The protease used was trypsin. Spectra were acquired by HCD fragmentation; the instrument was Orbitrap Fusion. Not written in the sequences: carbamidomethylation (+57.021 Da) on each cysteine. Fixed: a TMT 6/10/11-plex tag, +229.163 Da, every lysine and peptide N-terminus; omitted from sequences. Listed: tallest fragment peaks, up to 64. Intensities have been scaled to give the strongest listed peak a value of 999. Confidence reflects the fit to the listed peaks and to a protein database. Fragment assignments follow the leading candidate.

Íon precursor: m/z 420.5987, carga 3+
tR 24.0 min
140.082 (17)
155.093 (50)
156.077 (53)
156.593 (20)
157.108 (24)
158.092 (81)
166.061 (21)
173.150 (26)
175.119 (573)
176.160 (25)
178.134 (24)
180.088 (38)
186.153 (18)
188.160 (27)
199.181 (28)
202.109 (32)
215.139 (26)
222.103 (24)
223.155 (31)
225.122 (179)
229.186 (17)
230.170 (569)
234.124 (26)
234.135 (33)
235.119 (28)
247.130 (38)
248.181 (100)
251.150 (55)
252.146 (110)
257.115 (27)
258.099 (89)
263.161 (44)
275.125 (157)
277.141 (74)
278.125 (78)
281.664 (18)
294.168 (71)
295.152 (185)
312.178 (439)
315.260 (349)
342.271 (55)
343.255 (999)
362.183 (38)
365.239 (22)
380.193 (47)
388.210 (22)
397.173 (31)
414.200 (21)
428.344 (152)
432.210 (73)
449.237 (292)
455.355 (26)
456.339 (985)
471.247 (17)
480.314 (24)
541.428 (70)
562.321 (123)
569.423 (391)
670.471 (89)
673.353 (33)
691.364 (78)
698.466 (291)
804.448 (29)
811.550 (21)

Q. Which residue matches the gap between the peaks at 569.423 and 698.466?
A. The gap amounts to 129.043; the matching residue is glutamate (E) at residue mass 129.043.

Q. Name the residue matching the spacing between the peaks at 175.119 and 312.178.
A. The two peaks differ by 137.059; this matches histidine (H), residue mass 137.059.

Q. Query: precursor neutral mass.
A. 1258.774 Da. Working: subtract the proton mass 1.00728 from the m/z, then multiply by 3.

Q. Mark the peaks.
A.
mz,ion
343.255,b1
456.339,b2
175.119,y1
230.170,tag ion
312.178,y2
569.423,b3
315.260,a1
449.237,y3
698.466,b4
295.152,y2-NH3
225.122,y3^2+
275.125,HH internal
428.344,a2
562.321,y4
670.471,a4
158.092,y1-NH3
691.364,y5
432.210,y3-NH3
294.168,y2-H2O
541.428,a3
251.150,LH internal
380.193,ELH internal
247.130,HH-CO internal
362.183,ELH-H2O internal
673.353,y5-H2O
223.155,LH-CO internal
804.448,y6
157.108,y1-H2O
388.210,LHH internal
811.550,b5
156.593,y2^2+
281.664,y4^2+

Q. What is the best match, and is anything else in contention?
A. LLLELHHR (very high)

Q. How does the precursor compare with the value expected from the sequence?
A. +2.4 ppm, based on a calculated m/z of 420.5977.

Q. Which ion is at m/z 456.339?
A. You are looking at b2 at m/z 456.339, which corresponds to the first 2 residues (LL), charge 1+.